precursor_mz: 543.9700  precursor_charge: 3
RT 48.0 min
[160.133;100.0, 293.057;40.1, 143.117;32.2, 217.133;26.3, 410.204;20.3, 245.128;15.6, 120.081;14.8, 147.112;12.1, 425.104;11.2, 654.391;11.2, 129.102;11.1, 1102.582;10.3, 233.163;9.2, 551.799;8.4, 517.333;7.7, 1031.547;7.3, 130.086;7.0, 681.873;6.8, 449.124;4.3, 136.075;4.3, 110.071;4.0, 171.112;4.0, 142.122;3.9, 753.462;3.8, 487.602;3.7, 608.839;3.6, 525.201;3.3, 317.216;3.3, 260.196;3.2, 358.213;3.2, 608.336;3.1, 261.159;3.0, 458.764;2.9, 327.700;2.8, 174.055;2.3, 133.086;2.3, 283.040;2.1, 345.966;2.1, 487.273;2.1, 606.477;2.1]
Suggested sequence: GIPFLADYVHSLGLK
Match confidence: 99%
Chemical formula: C78H120N18O20 | Matched intensity: 40% | Protein: Alpha-N-acetylgalactosaminidase (NAGA, P17050) | Protein positions: 101-115 | Measured neutral mass: 1628.888 Da | Order not shown by the fragments: G1-I2, S11-L12
What each peak is: [(110.07, "immonium H"), (120.08, "immonium F"), (129.10, "y1-H2O"), (130.09, "y1-NH3"), (136.08, "immonium Y"), (143.12, "a2"), (147.11, "y1"), (171.11, "b2"), (260.20, "y2"), (317.22, "y3"), (327.70, "y6++"), (358.21, "int IPF"), (458.76, "y8++"), (517.33, "y5"), (551.80, "y10++"), (608.34, "y11++"), (608.84, "y11++ 13C"), (654.39, "y6"), (681.87, "y12++"), (753.46, "y7"), (1031.55, "y9"), (1102.58, "y10")]

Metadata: The origin of the sample is Homo sapiens. Experimental condition: material: urine; clinical group: healthy; extract: protein fraction (ultrafiltration retentate, digested); fraction: fraction 6; method: LC-MS/MS, Q Exactive. Ion dissociation was performed by HCD.